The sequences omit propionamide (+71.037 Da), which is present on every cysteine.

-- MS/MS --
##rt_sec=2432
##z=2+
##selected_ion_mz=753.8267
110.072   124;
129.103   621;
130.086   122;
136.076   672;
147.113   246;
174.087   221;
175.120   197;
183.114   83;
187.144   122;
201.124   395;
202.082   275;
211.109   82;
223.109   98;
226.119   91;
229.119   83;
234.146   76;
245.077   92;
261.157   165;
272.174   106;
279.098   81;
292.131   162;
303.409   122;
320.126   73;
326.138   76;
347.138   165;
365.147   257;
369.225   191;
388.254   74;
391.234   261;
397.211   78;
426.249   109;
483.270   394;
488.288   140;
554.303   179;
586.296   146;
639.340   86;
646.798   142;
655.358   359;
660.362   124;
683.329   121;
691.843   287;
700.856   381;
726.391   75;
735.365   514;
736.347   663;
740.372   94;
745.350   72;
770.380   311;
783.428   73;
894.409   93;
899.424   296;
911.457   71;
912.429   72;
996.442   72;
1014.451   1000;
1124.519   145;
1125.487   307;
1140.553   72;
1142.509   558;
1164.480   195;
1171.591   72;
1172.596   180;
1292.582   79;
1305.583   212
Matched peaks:
| m/z | ion |
|---|---|
| 1014.451 | y10 |
| 136.076 | Imm-Y |
| 1142.509 | y11 |
| 483.270 | y5 |
| 655.358 | y7 |
| 770.380 | y8 |
| 1125.487 | y11-NH3 |
| 899.424 | y9 |
| 202.082 | b2 |
| 365.147 | b3 |
| 174.087 | a2 |
| 1305.583 | y12 |
| 175.120 | y1 |
| 369.225 | y3 |
| 554.303 | y6 |
| 347.138 | b3-H2O |
| 292.131 | int YQ |
| 426.249 | y4 |
| 272.174 | y2 |
| 245.077 | int DE |
| 996.442 | y10-H2O |
Leading candidate: NSYQDEDTAGGPPR (confident)
Mods: none | Theoretical neutral mass: 1505.6383 Da | Mass error: +0.4 ppm | Explained intensity: 47% | Bond coverage: 12 of 13 | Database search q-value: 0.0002 | Taxon: Homo sapiens | Order taken from the database: N1-S2

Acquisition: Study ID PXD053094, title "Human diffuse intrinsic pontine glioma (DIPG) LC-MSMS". The analysed material came from Homo sapiens. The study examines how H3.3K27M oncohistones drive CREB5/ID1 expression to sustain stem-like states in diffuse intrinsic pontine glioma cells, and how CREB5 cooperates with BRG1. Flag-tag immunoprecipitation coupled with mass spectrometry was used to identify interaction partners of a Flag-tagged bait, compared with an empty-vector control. Sample conditions: material: anti-Flag immunoprecipitate from whole-cell lysate; extract: Flag affinity pull-down, SDS-PAGE gel bands. Digestion enzyme: trypsin. Mass spectrometer: Q Exactive HF. Fragmentation method: HCD.